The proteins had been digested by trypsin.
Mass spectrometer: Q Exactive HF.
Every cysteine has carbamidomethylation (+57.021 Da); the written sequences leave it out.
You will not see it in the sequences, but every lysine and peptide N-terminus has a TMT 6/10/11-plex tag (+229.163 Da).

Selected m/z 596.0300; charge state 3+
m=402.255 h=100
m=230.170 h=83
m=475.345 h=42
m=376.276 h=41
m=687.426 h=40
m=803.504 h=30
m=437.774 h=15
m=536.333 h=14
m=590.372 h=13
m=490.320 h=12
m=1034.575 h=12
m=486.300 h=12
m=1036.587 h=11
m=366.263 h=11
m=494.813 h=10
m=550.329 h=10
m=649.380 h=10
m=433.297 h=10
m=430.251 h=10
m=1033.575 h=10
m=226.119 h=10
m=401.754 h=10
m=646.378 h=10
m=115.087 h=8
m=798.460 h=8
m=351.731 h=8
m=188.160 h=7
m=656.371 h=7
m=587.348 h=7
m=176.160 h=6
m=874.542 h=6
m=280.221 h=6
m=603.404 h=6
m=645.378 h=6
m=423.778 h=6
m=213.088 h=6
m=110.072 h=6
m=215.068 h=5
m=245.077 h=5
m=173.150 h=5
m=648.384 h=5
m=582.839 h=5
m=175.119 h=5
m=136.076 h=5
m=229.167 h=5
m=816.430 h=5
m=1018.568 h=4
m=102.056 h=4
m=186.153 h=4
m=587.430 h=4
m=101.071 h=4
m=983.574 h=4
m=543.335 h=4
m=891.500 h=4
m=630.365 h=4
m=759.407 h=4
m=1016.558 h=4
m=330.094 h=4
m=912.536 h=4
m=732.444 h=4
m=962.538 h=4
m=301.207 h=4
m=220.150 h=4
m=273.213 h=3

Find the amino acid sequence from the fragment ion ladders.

From precursor m/z 596.0300 and charge 3+, the neutral mass comes to 1785.068 Da.

y series, reading in from the C-terminus, initial value water plus a proton (19.018):
y1 376.276: +357.258 = K(+229.16)
y2 475.345: +99.069 = V
y3 590.372: +115.027 = D
y4 687.426: +97.054 = P
y6 912.536: +225.110 = perhaps P + Q (order unknown)
y7 983.574: +71.038 = A
From the final y ion to the full peptide (MH+): 802.50 = residues left unassigned

b series from the N-terminal end, starting value H+ (1.007):
b1 587.430: +586.423 = K(+229.16) with the terminal +229.16
b3 803.504: +216.074 = perhaps D + T, or E + S (order unknown)
b4 874.542: +71.038 = A

These steps get as far as K<gap 216.074>A<gap 225.110>PDVK, leaving the gaps open.

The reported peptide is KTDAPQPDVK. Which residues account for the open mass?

216.074 Da is TD, whose residues add up to 216.075.
225.110 Da is PQ, whose residues add up to 225.111.
Calculated mass 1785.060 Da; observed 1785.068 Da.

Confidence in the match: high
Peak assignments: {"402.26": "b3(2+)", "230.17": "cleaved tag", "475.35": "y2", "376.28": "y1", "687.43": "y4", "803.50": "b3", "437.77": "b4(2+)", "590.37": "y3", "486.30": "b5(2+)", "550.33": "b6(2+)", "226.12": "int(PQ)", "798.46": "y5-NH3", "656.37": "b8(2+)", "874.54": "b4", "213.09": "int(PD)", "587.43": "b1", "101.07": "imm(Q)", "983.57": "y7", "912.54": "y6"}
Likely also present: AELSEGK (2+), giving b2 430.25, y2 433.30, b3 543.34, b4 630.37, b5 759.41, b6 816.43, y6 891.50